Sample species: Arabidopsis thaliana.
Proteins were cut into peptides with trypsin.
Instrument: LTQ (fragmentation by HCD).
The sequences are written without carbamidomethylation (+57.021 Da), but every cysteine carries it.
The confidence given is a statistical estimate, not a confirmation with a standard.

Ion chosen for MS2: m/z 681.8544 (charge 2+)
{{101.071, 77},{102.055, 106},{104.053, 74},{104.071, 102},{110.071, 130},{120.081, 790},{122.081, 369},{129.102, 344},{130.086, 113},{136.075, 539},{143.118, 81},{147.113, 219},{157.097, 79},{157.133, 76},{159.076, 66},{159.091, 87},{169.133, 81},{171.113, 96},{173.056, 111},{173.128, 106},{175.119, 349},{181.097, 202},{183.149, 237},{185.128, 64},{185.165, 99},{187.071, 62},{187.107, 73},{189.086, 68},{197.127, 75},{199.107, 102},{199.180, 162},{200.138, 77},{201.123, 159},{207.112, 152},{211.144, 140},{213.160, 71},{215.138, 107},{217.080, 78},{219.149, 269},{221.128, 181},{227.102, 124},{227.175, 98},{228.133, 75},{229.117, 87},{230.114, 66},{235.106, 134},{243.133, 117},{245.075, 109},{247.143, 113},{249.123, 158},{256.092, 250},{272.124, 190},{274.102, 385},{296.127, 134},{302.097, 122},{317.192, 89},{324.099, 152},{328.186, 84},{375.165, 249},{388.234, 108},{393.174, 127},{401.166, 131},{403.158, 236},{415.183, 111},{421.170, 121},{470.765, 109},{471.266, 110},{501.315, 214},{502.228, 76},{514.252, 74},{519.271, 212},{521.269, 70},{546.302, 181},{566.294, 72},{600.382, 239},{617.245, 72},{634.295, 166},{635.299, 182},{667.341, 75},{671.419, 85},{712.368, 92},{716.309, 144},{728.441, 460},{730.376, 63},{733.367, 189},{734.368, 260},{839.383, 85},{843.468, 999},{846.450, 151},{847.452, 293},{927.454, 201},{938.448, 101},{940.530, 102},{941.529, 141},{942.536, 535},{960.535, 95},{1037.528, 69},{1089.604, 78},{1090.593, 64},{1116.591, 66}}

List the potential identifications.
GDTFVDGAVIAAAR
Est. probability: 99%
Alternatives: none

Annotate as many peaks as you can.
175.119 y1, 317.192 y3, 388.234 y4, 501.315 y5, 600.382 y6, 671.419 y7, 728.441 y8, 843.468 y9, 942.536 y10, 1089.604 y11, 173.056 b2, 274.102 b3, 421.170 b4, 256.092 b3-H2O, 403.158 b4-H2O, 502.228 b5-H2O, 393.174 a4, 228.133 internal-GAV, 120.081 imm(F)
Likely co-fragmented peptide: VGDELLVDGGMVR (2+), giving 157.097 b2, 272.124 b3, 401.166 b4, 514.252 b5, 519.271 y5, 634.295 y6, 733.367 y7, 846.450 y8